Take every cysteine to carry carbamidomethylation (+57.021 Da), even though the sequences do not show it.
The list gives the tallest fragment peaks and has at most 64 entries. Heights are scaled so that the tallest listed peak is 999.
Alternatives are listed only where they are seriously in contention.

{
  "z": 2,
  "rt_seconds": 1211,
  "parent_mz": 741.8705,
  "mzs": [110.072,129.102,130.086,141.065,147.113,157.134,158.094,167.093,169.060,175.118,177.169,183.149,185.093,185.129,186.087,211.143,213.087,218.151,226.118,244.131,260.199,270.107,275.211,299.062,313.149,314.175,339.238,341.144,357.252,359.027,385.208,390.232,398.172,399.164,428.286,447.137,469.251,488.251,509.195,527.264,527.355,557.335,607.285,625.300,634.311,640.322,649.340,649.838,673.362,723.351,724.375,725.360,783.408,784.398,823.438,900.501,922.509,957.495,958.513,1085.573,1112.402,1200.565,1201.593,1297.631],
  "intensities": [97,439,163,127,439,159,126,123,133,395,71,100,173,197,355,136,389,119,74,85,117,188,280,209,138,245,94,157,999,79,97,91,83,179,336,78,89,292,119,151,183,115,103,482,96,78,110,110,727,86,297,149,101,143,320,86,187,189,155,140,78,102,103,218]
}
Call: ANPDGAGVQPWDKK
Confidence in the match: 99%
Modified residues: none
Formula: C65H99N19O21
Monoisotopic mass: 1481.7263 Da
Error: +0.1 ppm
Intensity explained: 36%
Bond coverage: 7 of 13
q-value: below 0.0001
Measured neutral mass: 1481.726 Da
Assignments: y1-H2O at 129.102, y1-NH3 at 130.086, y1 at 147.113, a2 at 158.094, b2-NH3 at 169.060, b2 at 186.087, int PDG at 270.107, y2 at 275.211, int PDGA at 341.144, y3 at 390.232, b4 at 398.172, b6-NH3 at 509.195, int PWDK at 527.264, y12-H2O²⁺ at 640.322, y12²⁺ at 649.340, y12²⁺ iso1 at 649.838, y5 at 673.362, y6-H2O at 783.408, y6-NH3 at 784.398, y7 at 900.501, y10 at 1085.573, y12 at 1297.631

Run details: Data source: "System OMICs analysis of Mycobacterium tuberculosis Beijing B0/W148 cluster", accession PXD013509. The sample was obtained from Mycobacterium tuberculosis. Proteogenomic and multi-omics characterisation of Mycobacterium tuberculosis strain RUS_B0, a representative of the Beijing B0/W148 cluster, compared with reference strain H37Rv. Label-free proteomics of cultured cells was combined with genome and RNA-seq data to find expression differences, correct gene start sites and identify new genes; the H37Rv proteome came from a separate dataset. Sample details: material: cells; medium: Middlebrook 7H9 with OADC; extract: whole-cell lysate, in-gel trypsin digest. Digestion: trypsin. These spectra were measured on Q Exactive.